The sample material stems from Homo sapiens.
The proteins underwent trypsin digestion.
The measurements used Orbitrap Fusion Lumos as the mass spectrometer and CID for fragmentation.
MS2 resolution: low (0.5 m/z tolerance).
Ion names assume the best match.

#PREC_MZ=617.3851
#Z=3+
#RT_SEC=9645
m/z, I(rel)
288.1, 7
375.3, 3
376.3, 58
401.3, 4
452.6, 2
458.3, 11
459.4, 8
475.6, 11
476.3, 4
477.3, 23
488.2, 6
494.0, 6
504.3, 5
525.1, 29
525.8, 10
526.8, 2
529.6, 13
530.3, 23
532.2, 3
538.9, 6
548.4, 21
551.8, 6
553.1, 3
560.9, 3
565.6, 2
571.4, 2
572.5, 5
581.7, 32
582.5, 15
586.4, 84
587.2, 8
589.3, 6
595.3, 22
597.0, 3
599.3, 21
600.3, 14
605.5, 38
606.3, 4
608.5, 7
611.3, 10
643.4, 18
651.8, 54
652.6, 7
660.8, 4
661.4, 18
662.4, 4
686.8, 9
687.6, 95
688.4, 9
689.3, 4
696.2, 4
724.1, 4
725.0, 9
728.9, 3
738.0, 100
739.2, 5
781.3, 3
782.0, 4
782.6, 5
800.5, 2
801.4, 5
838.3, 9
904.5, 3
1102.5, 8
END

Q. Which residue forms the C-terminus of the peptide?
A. K = lysine.

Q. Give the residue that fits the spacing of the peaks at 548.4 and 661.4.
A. Between the peaks lies a gap of 113.0, matching leucine or isoleucine (L/I), for which the residue mass is 113.1.

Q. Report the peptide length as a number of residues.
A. It has 13 residues.

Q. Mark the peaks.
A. y1 at 376.3; y2 at 477.3; y3 at 548.4; y4 at 661.4; b6 at 904.5; b8^2 at 538.9; b9^2 at 595.3; b10^2 at 651.8; b11^2 at 687.6; y8^2 or y3-18 at 530.3; b9-18^2 or y9^2 at 586.4; y4 M+1 at 662.4

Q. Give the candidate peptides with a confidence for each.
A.
1) (tmt)-FSDVILATILATK(tmt) [firm]

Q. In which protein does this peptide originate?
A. GATOR1 complex protein NPRL3 (NPRL3, Q12980), residues 64 to 76.

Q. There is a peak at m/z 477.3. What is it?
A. Ion y2 is the peak at m/z 477.3: the last 2 residues (TK), charge 1+.